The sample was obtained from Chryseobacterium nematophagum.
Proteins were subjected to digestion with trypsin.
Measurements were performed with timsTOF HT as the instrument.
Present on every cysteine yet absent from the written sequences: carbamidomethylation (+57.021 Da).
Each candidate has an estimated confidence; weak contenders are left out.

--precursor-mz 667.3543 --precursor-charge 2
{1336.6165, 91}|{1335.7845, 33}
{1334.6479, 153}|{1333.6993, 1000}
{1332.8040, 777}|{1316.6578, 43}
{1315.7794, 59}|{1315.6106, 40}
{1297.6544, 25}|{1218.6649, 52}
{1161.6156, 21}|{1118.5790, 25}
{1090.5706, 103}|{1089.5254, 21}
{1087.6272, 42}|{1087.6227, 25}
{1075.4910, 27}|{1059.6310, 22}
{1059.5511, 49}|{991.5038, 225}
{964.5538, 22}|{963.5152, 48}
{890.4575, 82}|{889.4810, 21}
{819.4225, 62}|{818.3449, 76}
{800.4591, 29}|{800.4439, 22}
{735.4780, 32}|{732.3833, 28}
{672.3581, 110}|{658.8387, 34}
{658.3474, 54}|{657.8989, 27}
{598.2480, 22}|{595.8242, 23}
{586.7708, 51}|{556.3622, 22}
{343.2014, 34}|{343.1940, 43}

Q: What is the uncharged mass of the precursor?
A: 1332.694 Da = 2 × (m/z − 1.00728).

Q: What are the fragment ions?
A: 732.3833 = y7+, 819.4225 = y8+, 890.4575 = y9+, 991.5038 = y10+, 1090.5706 = y11+, 1218.6649 = y12+, 343.1940 = b3+, 658.3474 = precursor-H2O++, 658.8387 = precursor-NH3++, 1333.6993 = precursor+

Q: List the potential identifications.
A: DKVTASDVSNAVK
Certainty: confident